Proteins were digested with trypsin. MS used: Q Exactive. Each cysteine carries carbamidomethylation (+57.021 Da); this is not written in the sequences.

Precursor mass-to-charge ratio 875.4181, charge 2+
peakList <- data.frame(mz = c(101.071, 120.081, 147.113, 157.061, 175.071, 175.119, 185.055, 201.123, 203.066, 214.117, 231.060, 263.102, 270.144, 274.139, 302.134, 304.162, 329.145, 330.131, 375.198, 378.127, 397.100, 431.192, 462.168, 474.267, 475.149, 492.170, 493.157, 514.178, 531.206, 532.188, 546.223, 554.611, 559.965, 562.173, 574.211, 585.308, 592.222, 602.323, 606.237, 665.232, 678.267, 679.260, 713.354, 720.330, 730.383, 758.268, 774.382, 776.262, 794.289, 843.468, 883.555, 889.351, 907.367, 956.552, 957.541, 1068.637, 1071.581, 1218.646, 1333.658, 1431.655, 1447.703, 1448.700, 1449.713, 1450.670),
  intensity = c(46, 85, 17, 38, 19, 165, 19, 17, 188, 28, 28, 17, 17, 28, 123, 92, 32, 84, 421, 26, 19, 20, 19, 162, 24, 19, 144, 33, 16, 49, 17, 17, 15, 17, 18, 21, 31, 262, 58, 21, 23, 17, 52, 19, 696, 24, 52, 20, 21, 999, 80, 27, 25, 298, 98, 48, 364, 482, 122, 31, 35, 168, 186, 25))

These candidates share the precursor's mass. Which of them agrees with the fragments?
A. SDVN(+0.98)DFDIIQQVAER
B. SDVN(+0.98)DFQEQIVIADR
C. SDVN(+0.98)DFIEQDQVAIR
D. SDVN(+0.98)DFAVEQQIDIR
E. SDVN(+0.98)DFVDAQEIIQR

SDVN(+0.98)DFDIIQQVAER, candidate A.

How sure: firm
Ion assignments: 175.119 -> y1, 304.162 -> y2, 375.198 -> y3, 474.267 -> y4, 602.323 -> y5, 730.383 -> y6, 843.468 -> y7, 956.552 -> y8, 1071.581 -> y9, 1218.646 -> y10, 1448.700 -> y12, 774.382 -> y13++, 203.066 -> b2, 302.134 -> b3, 532.188 -> b5, 679.260 -> b6, 794.289 -> b7, 907.367 -> b8, 713.354 -> y6-NH3, 185.055 -> b2-H2O, 514.178 -> b5-H2O, 889.351 -> b8-H2O, 175.071 -> a2, 274.139 -> a3, 231.060 -> N(+0.98)D internal, 263.102 -> DF internal, 330.131 -> DVN(+0.98) internal, 378.127 -> N(+0.98)DF internal, 493.157 -> N(+0.98)DFD internal, 101.071 -> Imm-Q, 120.081 -> Imm-F, 1449.713 -> y12 isotope